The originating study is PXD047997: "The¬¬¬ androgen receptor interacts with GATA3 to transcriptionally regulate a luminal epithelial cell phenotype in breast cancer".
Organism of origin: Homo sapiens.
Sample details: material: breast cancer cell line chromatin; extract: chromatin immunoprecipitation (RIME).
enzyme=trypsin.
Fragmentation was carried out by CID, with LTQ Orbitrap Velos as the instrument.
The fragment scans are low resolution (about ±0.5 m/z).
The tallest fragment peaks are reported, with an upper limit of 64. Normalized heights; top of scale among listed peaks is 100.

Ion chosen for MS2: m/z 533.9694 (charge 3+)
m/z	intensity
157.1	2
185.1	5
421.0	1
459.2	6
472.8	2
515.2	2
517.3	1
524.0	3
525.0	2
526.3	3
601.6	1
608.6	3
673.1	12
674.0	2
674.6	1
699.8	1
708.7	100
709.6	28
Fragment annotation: 708.7 [y15^2] | 185.1 [b2 +LA] | 515.2 [b6] | 673.1 [y14^2 or b8]
Top hit: LAATSASARVVAAGAQR
Chance of being right: 60%
Neutral mass: 1598.886 Da